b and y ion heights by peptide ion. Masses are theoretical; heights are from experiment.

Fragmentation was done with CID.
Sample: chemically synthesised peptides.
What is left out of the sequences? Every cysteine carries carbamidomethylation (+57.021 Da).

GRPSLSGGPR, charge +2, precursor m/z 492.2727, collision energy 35
175.119, 2 [y1]
214.130, 24 [b2]
237.127, 1 [y5^2]
256.153, 1 [b5^2]
272.172, 1 [y2]
311.183, 1 [b3]
328.180, 1 [b7^2]
329.193, 2 [y3]
356.690, 1 [b8^2]
385.711, 36 [y8^2]
386.215, 36 [y4]
398.215, 2 [b4]
405.217, 1 [b9^2]
463.762, 4 [y9^2]
473.247, 9 [y5]
511.299, 4 [b5]
586.331, 7 [y6]
598.331, 4 [b6]
655.352, 6 [b7]
673.363, 7 [y7]
712.374, 16 [b8]
770.416, 100 [y8]
809.426, 3 [b9]
926.517, 1 [y9]

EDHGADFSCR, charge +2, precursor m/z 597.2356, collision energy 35
175.119, 1 [y1]
245.077, 1 [b2]
313.114, 1 [b6^2]
335.150, 1 [y2]
382.136, 8 [b3]
386.648, 1 [b7^2]
422.182, 9 [y3]
430.164, 3 [b8^2]
439.157, 5 [b4]
475.201, 100 [y8^2]
510.180, 9 [b9^2]
510.194, 9 [b5]
532.714, 19 [y9^2]
569.250, 47 [y4]
625.221, 14 [b6]
684.277, 20 [y5]
755.314, 20 [y6]
772.290, 4 [b7]
812.336, 54 [y7]
859.322, 1 [b8]
949.394, 4 [y8]
1064.421, 2 [y9]

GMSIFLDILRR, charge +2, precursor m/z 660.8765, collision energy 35
189.069, 2 [b2]
276.101, 7 [b3]
331.220, 3 [y2]
336.711, 1 [y5^2]
389.185, 3 [b4]
393.253, 2 [y6^2]
444.304, 4 [y3]
466.787, 9 [y7^2]
523.329, 7 [y8^2]
536.254, 4 [b5]
557.388, 100 [y4]
566.846, 14 [y9^2]
632.366, 15 [y10^2]
649.338, 3 [b6]
672.415, 8 [y5]
764.365, 10 [b7]
785.499, 5 [y6]
877.449, 2 [b8]
932.568, 7 [y7]
990.533, 1 [b9]
1045.652, 1 [y8]
1132.684, 1 [y9]
1146.634, 33 [b10]

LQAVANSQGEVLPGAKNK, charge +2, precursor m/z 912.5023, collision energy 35
261.156, 1 [y2]
313.187, 5 [b3]
389.251, 3 [y3]
412.255, 2 [b4]
460.288, 2 [y4]
478.282, 1 [y9^2]
483.293, 2 [b5]
517.309, 4 [y5]
597.336, 12 [b6]
614.338, 100 [y12^2]
614.362, 100 [y6]
671.360, 3 [y13^2]
684.367, 3 [b7]
706.878, 10 [y14^2]
727.446, 23 [y7]
756.412, 11 [y15^2]
782.428, 5 [b16^2]
791.931, 24 [y16^2]
812.426, 8 [b8]
826.515, 11 [y8]
839.450, 8 [b17^2]
869.448, 9 [b9]
955.557, 4 [y9]
998.490, 5 [b10]
1012.579, 17 [y10]
1097.559, 11 [b11]
1140.637, 6 [y11]
1210.643, 24 [b12]
1227.669, 14 [y12]
1307.695, 3 [b13]
1341.712, 16 [y13]
1364.717, 1 [b14]
1412.749, 19 [y14]
1435.754, 4 [b15]
1511.818, 3 [y15]
1563.849, 4 [b16]
1582.855, 4 [y16]
1677.892, 1 [b17]

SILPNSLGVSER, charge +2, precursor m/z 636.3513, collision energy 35
201.123, 10 [b2]
304.162, 1 [y2]
314.207, 20 [b3]
391.194, 12 [y3]
411.260, 1 [b4]
431.225, 1 [y8^2]
479.751, 100 [y9^2]
490.262, 2 [y4]
525.303, 1 [b5]
536.293, 88 [y10^2]
547.283, 16 [y5]
612.335, 3 [b6]
660.367, 5 [y6]
725.419, 6 [b7]
747.400, 4 [y7]
782.441, 1 [b8]
861.442, 2 [y8]
881.509, 6 [b9]
958.495, 96 [y9]
968.541, 1 [b10]
1071.579, 11 [y10]
1097.584, 1 [b11]

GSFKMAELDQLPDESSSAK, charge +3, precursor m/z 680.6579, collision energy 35
240.127, 1 [y5^2]
276.136, 1 [b5^2]
292.129, 1 [b3]
305.182, 1 [y3]
362.161, 1 [y7^2]
392.214, 2 [y4]
410.688, 45 [y8^2]
420.224, 2 [b4]
432.718, 1 [b8^2]
467.230, 9 [y9^2]
479.246, 2 [y5]
490.231, 2 [b9^2]
531.259, 2 [y10^2]
551.265, 1 [b5]
554.261, 16 [b10^2]
588.773, 5 [y11^2]
610.803, 78 [b11^2]
622.302, 3 [b6]
645.315, 4 [y12^2]
723.316, 4 [y7]
745.354, 1 [y14^2]
751.344, 4 [b7]
781.364, 2 [b14^2]
810.875, 1 [y15^2]
820.368, 100 [y8]
824.880, 1 [b15^2]
864.428, 6 [b8]
868.396, 1 [b16^2]
874.922, 1 [y16^2]
933.452, 6 [y9]
947.430, 2 [b18^2]
948.456, 2 [y17^2]
979.455, 4 [b9]
991.972, 1 [y18^2]
1061.511, 1 [y10]
1107.514, 11 [b10]
1176.538, 1 [y11]
1220.598, 13 [b11]
1748.837, 1 [y16]

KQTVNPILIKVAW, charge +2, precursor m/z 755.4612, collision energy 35
257.161, 2 [b2]
276.134, 3 [y2]
334.690, 1 [b6^2]
358.208, 2 [b3]
375.203, 3 [y3]
391.232, 1 [b7^2]
447.774, 3 [b8^2]
457.277, 7 [b4]
470.305, 1 [y8^2]
503.298, 32 [y4]
504.316, 10 [b9^2]
527.326, 1 [y9^2]
568.364, 7 [b10^2]
571.320, 11 [b5]
576.861, 1 [y10^2]
616.382, 15 [y5]
617.898, 85 [b11^2]
627.384, 1 [y11^2]
653.416, 100 [b12^2]
668.373, 1 [b6]
691.414, 10 [y12^2]
729.466, 11 [y6]
781.457, 15 [b7]
842.550, 2 [y7]
894.541, 36 [b8]
939.603, 26 [y8]
1007.625, 81 [b9]
1053.646, 14 [y9]
1135.720, 21 [b10]
1152.714, 3 [y10]
1234.788, 4 [b11]
1253.762, 12 [y11]
1305.825, 1 [b12]
1381.820, 5 [y12]

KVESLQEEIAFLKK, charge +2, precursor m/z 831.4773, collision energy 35
275.208, 9 [y2]
357.213, 9 [b3]
388.292, 12 [y3]
444.245, 4 [b4]
472.240, 2 [b8^2]
489.287, 1 [y8^2]
528.782, 2 [b9^2]
535.360, 24 [y4]
553.316, 4 [y9^2]
557.329, 22 [b5]
564.301, 5 [b10^2]
606.397, 36 [y5]
609.858, 3 [y10^2]
637.835, 5 [b11^2]
653.374, 15 [y11^2]
685.388, 18 [b6]
694.377, 4 [b12^2]
717.896, 63 [y12^2]
719.481, 30 [y6]
758.424, 18 [b13^2]
767.430, 100 [y13^2]
814.430, 45 [b7]
848.524, 28 [y7]
943.473, 22 [b8]
977.567, 53 [y8]
1056.557, 31 [b9]
1105.625, 54 [y9]
1127.594, 42 [b10]
1218.709, 22 [y10]
1274.663, 58 [b11]
1305.741, 57 [y11]
1387.747, 91 [b12]
1434.784, 41 [y12]
1515.842, 19 [b13]
1533.852, 15 [y13]

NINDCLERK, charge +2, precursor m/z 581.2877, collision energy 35
228.134, 20 [b2]
273.174, 1 [y4^2]
303.214, 39 [y2]
342.177, 5 [b3]
353.189, 9 [y5^2]
410.703, 2 [y6^2]
432.257, 11 [y3]
457.204, 21 [b4]
467.724, 78 [y7^2]
508.235, 4 [b8^2]
524.266, 34 [y8^2]
545.341, 9 [y4]
617.235, 3 [b5]
705.371, 69 [y5]
730.319, 3 [b6]
820.398, 27 [y6]
859.361, 16 [b7]
934.441, 100 [y7]
1015.463, 17 [b8]
1047.525, 1 [y8]

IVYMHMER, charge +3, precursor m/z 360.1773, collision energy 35
175.119, 2 [y1]
213.160, 51 [b2]
218.105, 1 [y3^2]
286.634, 18 [y4^2]
304.162, 1 [y2]
322.665, 3 [b5^2]
352.154, 12 [y5^2]
376.223, 1 [b3]
388.185, 1 [b6^2]
452.706, 1 [b7^2]
483.220, 100 [y7^2]
507.264, 1 [b4]
572.261, 10 [y4]
644.323, 1 [b5]
703.301, 3 [y5]
866.365, 1 [y6]
904.406, 1 [b7]

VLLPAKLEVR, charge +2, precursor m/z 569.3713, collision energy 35
175.119, 2 [y1]
213.160, 21 [b2]
274.187, 30 [y2]
322.708, 1 [y5^2]
326.244, 9 [b3]
358.227, 2 [y6^2]
368.260, 1 [b7^2]
403.230, 3 [y3]
406.753, 78 [y7^2]
423.297, 2 [b4]
463.295, 63 [y8^2]
482.315, 1 [b9^2]
494.334, 2 [b5]
516.314, 11 [y4]
519.837, 10 [y9^2]
622.429, 1 [b6]
644.409, 7 [y5]
715.446, 7 [y6]
735.513, 4 [b7]
812.499, 100 [y7]
864.555, 27 [b8]
925.583, 13 [y8]
963.624, 2 [b9]
1038.667, 1 [y9]